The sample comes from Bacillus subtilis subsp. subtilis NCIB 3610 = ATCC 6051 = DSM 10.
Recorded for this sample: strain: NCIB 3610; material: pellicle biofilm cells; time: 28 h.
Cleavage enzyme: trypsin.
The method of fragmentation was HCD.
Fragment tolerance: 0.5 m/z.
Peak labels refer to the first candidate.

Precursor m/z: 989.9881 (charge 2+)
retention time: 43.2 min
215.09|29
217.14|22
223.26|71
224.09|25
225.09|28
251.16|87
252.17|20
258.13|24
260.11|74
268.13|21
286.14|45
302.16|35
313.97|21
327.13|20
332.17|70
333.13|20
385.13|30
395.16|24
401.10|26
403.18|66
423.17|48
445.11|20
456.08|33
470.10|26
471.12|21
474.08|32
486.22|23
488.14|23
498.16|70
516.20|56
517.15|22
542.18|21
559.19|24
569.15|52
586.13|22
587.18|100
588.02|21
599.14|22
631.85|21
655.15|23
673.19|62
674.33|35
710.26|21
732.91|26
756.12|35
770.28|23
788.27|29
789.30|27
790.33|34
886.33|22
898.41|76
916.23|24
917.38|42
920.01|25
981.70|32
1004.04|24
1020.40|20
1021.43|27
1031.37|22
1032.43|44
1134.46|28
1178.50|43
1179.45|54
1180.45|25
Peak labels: [(260.11, "y2 +IK"), (423.17, "y3 +Y"), (586.13, "y4 +Y"), (673.19, "y5 +S"), (788.27, "y6 +D"), (1031.37, "y8 +DK"), (1178.50, "y9 +F"), (790.33, "y13++"), (286.14, "b3 +ALT"), (401.10, "b4 +D"), (516.20, "b5 +D"), (587.18, "b6 +A"), (770.28, "y6-H2O"), (268.13, "b3-H2O"), (498.16, "b5-H2O"), (569.15, "b6-H2O"), (258.13, "a3"), (488.14, "a5"), (559.19, "a6"), (898.41, "y7-H2O or y15++"), (517.15, "b5 iso1"), (588.02, "b6 iso1"), (674.33, "y5 iso1")]
Best match: ALTDDALTFDKDSYYIK (confident)
PTMs: none | Calculated mass: 1977.9571 Da | Precursor mass error: +2.3 ppm | Matched intensity: 43% | Backbone bonds with an ion: 11 of 16 | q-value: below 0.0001 | Protein: Chaperone protein HtpG (htpG, P46208) | Organism: Bacillus subtilis | Measured neutral mass: 1977.962 Da